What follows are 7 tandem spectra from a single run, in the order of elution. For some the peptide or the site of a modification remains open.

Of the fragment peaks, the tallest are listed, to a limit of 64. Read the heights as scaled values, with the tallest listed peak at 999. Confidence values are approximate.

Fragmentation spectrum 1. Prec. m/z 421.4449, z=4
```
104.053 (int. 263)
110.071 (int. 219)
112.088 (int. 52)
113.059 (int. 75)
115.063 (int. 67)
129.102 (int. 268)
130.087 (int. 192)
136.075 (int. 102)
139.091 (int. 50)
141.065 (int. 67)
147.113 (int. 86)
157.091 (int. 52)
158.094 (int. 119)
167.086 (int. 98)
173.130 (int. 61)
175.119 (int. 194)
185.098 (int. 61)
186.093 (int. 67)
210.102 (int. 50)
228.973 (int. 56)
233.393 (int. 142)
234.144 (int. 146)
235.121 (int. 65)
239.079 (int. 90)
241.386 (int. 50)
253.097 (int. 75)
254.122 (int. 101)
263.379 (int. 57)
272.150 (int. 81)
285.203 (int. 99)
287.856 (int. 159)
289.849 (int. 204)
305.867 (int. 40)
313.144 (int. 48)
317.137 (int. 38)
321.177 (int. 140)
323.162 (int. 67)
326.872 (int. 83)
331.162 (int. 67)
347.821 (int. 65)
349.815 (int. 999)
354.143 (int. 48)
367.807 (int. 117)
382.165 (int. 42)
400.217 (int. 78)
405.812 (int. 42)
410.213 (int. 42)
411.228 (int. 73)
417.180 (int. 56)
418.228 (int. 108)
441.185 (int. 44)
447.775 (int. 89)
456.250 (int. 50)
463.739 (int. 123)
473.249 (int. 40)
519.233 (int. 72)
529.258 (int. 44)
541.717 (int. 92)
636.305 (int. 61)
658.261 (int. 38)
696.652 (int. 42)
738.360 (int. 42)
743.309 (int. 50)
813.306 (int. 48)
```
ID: NASNAHHDTVSMPSSK (0.90)
Share of listed intensity explained: 28%
Marked peaks: 147.11 is y1 +K, 234.14 is y2 +S, 321.18 is y3 +S, 418.23 is y4 +P, 636.31 is y6 +SM, 129.10 is y1-H2O, 130.09 is y1-NH3, 400.22 is y4-H2O, 158.09 is a2, 417.18 is p-NH3++++, 354.14 is int. HDT, 104.05 is imm(M), 110.07 is imm(H)

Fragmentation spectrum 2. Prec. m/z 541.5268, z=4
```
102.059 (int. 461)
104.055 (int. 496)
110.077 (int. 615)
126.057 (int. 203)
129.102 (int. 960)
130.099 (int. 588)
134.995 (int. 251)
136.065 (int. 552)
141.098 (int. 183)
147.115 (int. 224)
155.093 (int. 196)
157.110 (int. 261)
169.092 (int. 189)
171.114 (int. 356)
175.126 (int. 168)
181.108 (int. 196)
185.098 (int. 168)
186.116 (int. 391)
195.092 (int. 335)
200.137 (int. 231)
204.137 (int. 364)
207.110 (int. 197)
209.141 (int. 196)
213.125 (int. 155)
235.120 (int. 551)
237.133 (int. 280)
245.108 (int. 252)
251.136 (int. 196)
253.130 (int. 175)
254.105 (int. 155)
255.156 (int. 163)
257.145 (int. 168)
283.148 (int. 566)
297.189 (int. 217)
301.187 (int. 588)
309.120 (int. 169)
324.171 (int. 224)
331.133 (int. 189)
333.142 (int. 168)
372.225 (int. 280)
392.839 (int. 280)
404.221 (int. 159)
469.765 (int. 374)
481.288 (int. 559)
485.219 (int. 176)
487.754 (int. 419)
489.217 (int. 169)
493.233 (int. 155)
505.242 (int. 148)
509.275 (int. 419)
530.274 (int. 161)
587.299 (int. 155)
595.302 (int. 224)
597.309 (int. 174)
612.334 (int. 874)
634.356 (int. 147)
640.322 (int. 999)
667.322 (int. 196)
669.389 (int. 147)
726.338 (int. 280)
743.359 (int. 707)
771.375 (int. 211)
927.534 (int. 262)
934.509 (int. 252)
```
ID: RPSPAMMPPTPGQM(ox)PAKAPGK (0.80) or RPSPAMM(ox)PPTPGQMPAKAPGK (0.05)
Too few site-determining ions to place the modification firmly.
Marked peaks, assuming the first: 147.12 is y1 +K, 204.14 is y2 +G, 301.19 is y3 +P, 372.23 is y4 +A, 509.28 is b5, 640.32 is b6 +M, 771.38 is b7 +M, 129.10 is y1-H2O, 237.13 is b2-NH3, 324.17 is b3-NH3, 481.29 is a5, 612.33 is a6, 104.06 is imm(M)

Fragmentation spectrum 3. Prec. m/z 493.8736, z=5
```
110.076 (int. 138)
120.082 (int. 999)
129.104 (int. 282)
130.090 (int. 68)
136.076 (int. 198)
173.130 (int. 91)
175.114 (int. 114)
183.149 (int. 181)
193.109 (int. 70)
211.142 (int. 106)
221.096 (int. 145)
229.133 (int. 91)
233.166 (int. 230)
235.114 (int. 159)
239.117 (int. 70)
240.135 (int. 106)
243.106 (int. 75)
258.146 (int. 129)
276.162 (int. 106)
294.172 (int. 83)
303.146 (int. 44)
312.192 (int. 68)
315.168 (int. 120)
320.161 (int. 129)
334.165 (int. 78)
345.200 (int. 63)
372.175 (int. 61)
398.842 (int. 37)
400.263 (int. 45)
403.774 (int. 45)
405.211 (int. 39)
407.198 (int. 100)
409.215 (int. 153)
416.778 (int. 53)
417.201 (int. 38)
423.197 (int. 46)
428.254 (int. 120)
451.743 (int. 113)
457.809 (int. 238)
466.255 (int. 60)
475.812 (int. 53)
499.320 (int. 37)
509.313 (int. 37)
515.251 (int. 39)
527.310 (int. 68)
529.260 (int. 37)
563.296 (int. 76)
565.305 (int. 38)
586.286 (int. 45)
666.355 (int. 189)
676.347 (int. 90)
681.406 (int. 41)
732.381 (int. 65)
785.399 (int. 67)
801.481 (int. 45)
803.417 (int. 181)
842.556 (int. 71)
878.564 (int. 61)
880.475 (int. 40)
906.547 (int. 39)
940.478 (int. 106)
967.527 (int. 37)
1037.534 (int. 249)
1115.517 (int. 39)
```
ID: KADLVFDTPITVKPHHTVGYAR (0.90)
Share of listed intensity explained: 45%
Marked peaks: 409.22 is y3 +YAR, 565.31 is y5 +VG, 666.36 is y6 +T, 803.42 is y7 +H, 940.48 is y8 +H, 1037.53 is y9 +P, 315.17 is b3 +KAD, 428.25 is b4 +L, 527.31 is b5 +V, 229.13 is y2-NH3, 785.40 is y7-H2O, 509.31 is b5-H2O, 240.14 is int. TVG-H2O, 258.15 is int. TVG, 312.19 is int. TPI, 320.16 is int. VGY, 120.08 is imm(F), 136.08 is imm(Y)

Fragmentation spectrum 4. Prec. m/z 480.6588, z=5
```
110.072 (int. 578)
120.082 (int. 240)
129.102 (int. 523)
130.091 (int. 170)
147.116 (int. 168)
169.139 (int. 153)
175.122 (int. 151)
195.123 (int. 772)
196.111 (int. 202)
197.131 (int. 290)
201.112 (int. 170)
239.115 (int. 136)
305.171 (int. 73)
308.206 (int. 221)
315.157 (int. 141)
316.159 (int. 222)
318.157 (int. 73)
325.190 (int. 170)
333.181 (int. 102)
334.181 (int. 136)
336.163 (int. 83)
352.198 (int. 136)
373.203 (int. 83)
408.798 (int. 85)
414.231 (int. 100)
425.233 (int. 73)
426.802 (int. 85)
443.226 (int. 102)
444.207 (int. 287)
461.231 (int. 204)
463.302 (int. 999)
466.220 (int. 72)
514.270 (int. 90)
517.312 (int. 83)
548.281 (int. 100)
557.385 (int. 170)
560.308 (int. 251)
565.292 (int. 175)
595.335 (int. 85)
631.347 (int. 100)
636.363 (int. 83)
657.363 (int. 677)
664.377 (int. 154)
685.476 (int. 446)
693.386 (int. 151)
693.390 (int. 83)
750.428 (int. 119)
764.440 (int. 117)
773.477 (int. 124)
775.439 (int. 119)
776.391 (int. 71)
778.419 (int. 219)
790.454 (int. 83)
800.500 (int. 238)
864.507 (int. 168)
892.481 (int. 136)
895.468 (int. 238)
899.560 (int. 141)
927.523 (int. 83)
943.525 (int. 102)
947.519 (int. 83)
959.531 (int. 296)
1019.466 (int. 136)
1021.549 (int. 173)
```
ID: KNFFRVPMVNGTITHPVQGEK (0.90)
Share of listed intensity explained: 35%
Marked peaks: 147.12 is y1 +K, 333.18 is y3 +GE, 461.23 is y4 +Q, 560.31 is y5 +V, 657.36 is y6 +P, 895.47 is y8 +TH, 693.39 is b5, 129.10 is y1-H2O, 316.16 is y3-NH3, 443.23 is y4-H2O, 444.21 is y4-NH3, 775.44 is b6-NH3, 325.19 is int. PVQ, 352.20 is int. ITH, 565.29 is int. NFFR, 110.07 is imm(H), 120.08 is imm(F)

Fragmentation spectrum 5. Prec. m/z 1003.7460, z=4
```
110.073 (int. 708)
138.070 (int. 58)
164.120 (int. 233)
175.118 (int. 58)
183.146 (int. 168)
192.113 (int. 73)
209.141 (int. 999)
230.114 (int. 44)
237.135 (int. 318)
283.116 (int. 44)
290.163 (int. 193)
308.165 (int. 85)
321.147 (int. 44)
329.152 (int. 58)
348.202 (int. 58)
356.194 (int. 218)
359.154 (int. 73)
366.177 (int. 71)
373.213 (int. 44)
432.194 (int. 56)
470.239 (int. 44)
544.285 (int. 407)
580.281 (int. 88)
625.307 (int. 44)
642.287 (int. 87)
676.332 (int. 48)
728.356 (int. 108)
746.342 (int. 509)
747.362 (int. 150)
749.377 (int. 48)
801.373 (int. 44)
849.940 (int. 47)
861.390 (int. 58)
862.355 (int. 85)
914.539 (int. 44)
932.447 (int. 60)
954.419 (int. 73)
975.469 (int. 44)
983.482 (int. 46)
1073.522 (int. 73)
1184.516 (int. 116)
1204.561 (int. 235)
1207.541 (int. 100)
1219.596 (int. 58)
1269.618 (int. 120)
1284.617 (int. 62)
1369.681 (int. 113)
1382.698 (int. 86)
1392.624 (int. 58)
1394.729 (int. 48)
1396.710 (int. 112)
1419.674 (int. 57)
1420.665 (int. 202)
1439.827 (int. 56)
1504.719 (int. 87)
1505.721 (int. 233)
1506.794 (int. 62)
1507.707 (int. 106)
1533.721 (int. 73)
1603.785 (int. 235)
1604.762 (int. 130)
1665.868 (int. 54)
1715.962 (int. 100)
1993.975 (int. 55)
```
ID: HVANSAPERGAESGGIVTQEAPIHVSNVMVIDSDGNPTR (0.90)
Share of listed intensity explained: 59%
Marked peaks: 175.12 is y1 +R, 373.21 is y3 +PT, 544.29 is y5 +GN, 746.34 is y7 +SD, 1073.52 is y10 +VID, 1204.56 is y11 +M, 1504.72 is y14 +SNV, 1603.79 is y15 +V, 237.14 is b2 +HV, 580.28 is b6, 1219.60 is b12, 1420.67 is b15 +SGG, 1533.72 is b16 +I, 356.19 is y3-NH3, 470.24 is y4-NH3, 642.29 is y6-NH3, 290.16 is b3-H2O, 209.14 is a2, 230.11 is int. TQ, 348.20 is int. PIH, 359.15 is int. TQE, 432.19 is int. SNVM, 110.07 is imm(H)

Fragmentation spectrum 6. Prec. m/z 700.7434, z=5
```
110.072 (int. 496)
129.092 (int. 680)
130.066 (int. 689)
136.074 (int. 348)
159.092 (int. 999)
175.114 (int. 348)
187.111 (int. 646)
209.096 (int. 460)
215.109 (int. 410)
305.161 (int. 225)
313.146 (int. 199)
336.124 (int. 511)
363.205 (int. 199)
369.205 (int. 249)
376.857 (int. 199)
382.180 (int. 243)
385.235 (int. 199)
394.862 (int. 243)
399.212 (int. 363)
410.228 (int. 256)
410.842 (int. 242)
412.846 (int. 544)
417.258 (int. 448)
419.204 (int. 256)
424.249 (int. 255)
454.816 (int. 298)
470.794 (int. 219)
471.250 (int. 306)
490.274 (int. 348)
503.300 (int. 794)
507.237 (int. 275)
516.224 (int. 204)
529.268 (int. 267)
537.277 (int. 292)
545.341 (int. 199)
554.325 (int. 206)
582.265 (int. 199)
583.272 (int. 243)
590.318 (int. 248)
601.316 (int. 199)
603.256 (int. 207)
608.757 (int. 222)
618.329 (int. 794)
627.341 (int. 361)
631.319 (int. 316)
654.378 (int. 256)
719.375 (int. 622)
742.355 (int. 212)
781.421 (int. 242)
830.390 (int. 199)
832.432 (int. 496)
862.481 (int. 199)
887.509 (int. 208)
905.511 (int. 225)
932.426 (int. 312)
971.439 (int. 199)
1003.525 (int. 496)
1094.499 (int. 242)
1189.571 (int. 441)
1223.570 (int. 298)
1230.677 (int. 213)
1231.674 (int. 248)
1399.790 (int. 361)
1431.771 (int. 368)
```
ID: NKPVGHVEPDWTYDQATLTGTWGNLTDSQLR (0.60)
Marked peaks: 503.30 is y4, 618.33 is y5 +D, 719.38 is y6 +T, 1003.53 is y9 +GNL, 537.28 is b10++, 471.25 is b9-NH3++, 110.07 is imm(H), 136.07 is imm(Y), 159.09 is imm(W)

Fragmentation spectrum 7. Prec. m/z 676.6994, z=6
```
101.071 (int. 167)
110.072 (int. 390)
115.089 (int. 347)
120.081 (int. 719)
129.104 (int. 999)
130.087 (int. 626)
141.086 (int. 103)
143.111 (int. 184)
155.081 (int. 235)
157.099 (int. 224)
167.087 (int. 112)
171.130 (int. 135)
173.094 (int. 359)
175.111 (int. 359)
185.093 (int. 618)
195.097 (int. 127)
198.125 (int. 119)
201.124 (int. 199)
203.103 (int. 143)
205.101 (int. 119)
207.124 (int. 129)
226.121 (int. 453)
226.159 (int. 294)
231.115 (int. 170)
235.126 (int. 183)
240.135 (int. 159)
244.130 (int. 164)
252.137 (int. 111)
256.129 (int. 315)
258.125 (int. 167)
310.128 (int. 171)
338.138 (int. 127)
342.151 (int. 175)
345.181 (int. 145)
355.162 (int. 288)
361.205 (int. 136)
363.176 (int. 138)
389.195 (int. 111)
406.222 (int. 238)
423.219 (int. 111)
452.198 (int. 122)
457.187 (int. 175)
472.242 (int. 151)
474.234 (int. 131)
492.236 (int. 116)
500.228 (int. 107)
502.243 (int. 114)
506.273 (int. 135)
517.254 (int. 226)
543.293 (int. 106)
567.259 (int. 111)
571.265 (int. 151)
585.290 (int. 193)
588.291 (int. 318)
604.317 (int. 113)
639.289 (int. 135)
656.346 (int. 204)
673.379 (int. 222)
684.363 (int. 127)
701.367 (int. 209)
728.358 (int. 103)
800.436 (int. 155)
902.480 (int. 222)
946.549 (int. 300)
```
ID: TTAAPQEFTAAVVEKFGHDVTVKDIDLPKPGPHQALVK (0.60)
Marked peaks: 946.55 is y9, 203.10 is b2 +TT, 345.18 is b4 +AA, 130.09 is y1-NH3, 185.09 is b2-H2O, 256.13 is b3-H2O, 226.12 is int. TAA-H2O, 240.14 is int. AAP, 244.13 is int. TAA, 355.16 is int. PQE, 363.18 is int. PHQ, 389.20 is int. PGPH, 457.19 is int. FGHD, 472.24 is int. KDID, 517.25 is int. PGPHQ, 588.29 is int. PGPHQA, 101.07 is imm(Q), 110.07 is imm(H), 120.08 is imm(F)

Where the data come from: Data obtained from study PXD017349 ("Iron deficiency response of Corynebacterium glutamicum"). Sample organism: Corynebacterium glutamicum ATCC 13032. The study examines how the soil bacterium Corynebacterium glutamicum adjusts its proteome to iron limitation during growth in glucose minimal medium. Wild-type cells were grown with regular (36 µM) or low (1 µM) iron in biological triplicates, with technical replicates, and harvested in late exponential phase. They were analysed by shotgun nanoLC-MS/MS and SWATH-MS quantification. Sample details: strain: ATCC 13032; genotype: wild type; material: cells; medium: glucose minimal medium; time: late exponential phase; treatment: regular iron; dose: 36 µM iron. enzyme=trypsin. MS used: TripleTOF 6600.